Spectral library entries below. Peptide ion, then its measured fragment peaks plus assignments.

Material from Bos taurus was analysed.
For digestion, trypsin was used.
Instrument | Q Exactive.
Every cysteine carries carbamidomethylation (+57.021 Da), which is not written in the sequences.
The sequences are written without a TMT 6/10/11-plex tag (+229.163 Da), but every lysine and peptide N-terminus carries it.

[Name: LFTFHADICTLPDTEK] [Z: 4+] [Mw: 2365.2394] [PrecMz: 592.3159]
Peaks
pico m/z 110.071, int. 433 [Imm-H]
pico m/z 116.016, int. 33
pico m/z 120.081, int. 98 [Imm-F]
pico m/z 125.071, int. 32
pico m/z 133.043, int. 63 [Imm-C(cam)]
pico m/z 136.076, int. 185
pico m/z 153.066, int. 43
pico m/z 159.091, int. 78
pico m/z 171.076, int. 22
pico m/z 185.092, int. 109 [PD-CO internal]
pico m/z 188.070, int. 140
pico m/z 201.123, int. 25
pico m/z 205.097, int. 60
pico m/z 213.087, int. 187 [PD internal]
pico m/z 230.170, int. 183 [whole tag]
pico m/z 248.181, int. 23
pico m/z 285.086, int. 42
pico m/z 286.140, int. 22
pico m/z 302.113, int. 63
pico m/z 314.134, int. 41 [PDT internal]
pico m/z 319.140, int. 47
pico m/z 324.130, int. 46 [HAD internal]
pico m/z 329.239, int. 34
pico m/z 343.254, int. 40 [b1+]
pico m/z 352.194, int. 23 [y4-H2O++]
pico m/z 376.275, int. 285 [y1+]
pico m/z 400.721, int. 104 [y5-H2O++]
pico m/z 409.726, int. 180 [y5++]
pico m/z 424.256, int. 22
pico m/z 438.252, int. 207 [b5++]
pico m/z 473.329, int. 49
pico m/z 473.771, int. 126 [b6++]
pico m/z 487.306, int. 21 [y2-H2O+]
pico m/z 489.266, int. 28
pico m/z 490.323, int. 40 [b2+]
pico m/z 495.293, int. 22
pico m/z 505.318, int. 136 [y2+]
pico m/z 530.784, int. 35
pico m/z 531.284, int. 999 [b7++]
pico m/z 573.829, int. 139
pico m/z 583.778, int. 41
pico m/z 587.826, int. 216 [b8++]
pico m/z 596.337, int. 27
pico m/z 603.311, int. 129
pico m/z 606.365, int. 254 [y3+]
pico m/z 622.336, int. 132
pico m/z 653.844, int. 42
pico m/z 663.855, int. 72
pico m/z 666.831, int. 24
pico m/z 667.841, int. 88 [b9++]
pico m/z 703.381, int. 67 [y4-H2O+]
pico m/z 704.373, int. 32
pico m/z 709.360, int. 113 [b10-H2O++]
pico m/z 718.362, int. 24 [b10++]
pico m/z 720.426, int. 25 [b4-H2O+]
pico m/z 721.392, int. 193 [y4+]
pico m/z 738.445, int. 198 [b4+]
pico m/z 766.374, int. 127
pico m/z 800.433, int. 53 [y5-H2O+]
pico m/z 818.445, int. 281 [y5+]
pico m/z 865.444, int. 59
pico m/z 875.497, int. 43 [b5+]
pico m/z 979.487, int. 35
pico m/z 1061.564, int. 35 [b7+]
//
Assignment confidence: very high, 99%

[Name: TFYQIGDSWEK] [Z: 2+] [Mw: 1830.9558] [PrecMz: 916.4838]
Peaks
pico m/z 101.071, int. 65 [Imm-Q]
pico m/z 110.071, int. 579
pico m/z 120.081, int. 178 [Imm-F]
pico m/z 133.042, int. 53
pico m/z 136.076, int. 127 [Imm-Y]
pico m/z 138.055, int. 62
pico m/z 141.102, int. 61
pico m/z 155.081, int. 55
pico m/z 159.091, int. 58 [Imm-W]
pico m/z 169.097, int. 115
pico m/z 173.149, int. 56
pico m/z 175.118, int. 45
pico m/z 175.156, int. 54
pico m/z 176.159, int. 81
pico m/z 186.152, int. 39
pico m/z 188.160, int. 79
pico m/z 221.128, int. 36
pico m/z 230.170, int. 999 [whole tag]
pico m/z 242.112, int. 48
pico m/z 248.180, int. 735
pico m/z 268.163, int. 43
pico m/z 287.190, int. 40
pico m/z 303.223, int. 62 [a1+]
pico m/z 305.680, int. 53
pico m/z 317.200, int. 46
pico m/z 331.218, int. 178 [b1+]
pico m/z 347.198, int. 94
pico m/z 356.204, int. 96
pico m/z 374.224, int. 62
pico m/z 376.276, int. 432 [y1+]
pico m/z 388.236, int. 37
pico m/z 445.299, int. 67
pico m/z 447.312, int. 67
pico m/z 450.286, int. 48
pico m/z 473.283, int. 173
pico m/z 478.285, int. 148 [b2+]
pico m/z 505.321, int. 87 [y2+]
pico m/z 610.344, int. 50
pico m/z 613.356, int. 69 [a3+]
pico m/z 641.349, int. 129 [b3+]
pico m/z 642.343, int. 41
pico m/z 651.390, int. 58
pico m/z 691.398, int. 60 [y3+]
pico m/z 741.401, int. 48
pico m/z 769.407, int. 217 [b4+]
pico m/z 778.430, int. 174 [y4+]
pico m/z 819.477, int. 213
pico m/z 858.475, int. 51
pico m/z 882.491, int. 72 [b5+]
pico m/z 883.478, int. 37
pico m/z 899.539, int. 67
pico m/z 907.476, int. 57 [prec-H2O++]
pico m/z 907.973, int. 84 [prec-NH3++]
pico m/z 908.461, int. 38
pico m/z 950.474, int. 122 [y6+]
pico m/z 1054.540, int. 113 [b7+]
pico m/z 1055.524, int. 49
pico m/z 1063.567, int. 68 [y7+]
pico m/z 1141.551, int. 39
pico m/z 1456.633, int. 38
pico m/z 1673.789, int. 38
pico m/z 1674.834, int. 97
pico m/z 1675.813, int. 75
pico m/z 1678.789, int. 40
//
Assignment confidence: very high, 99%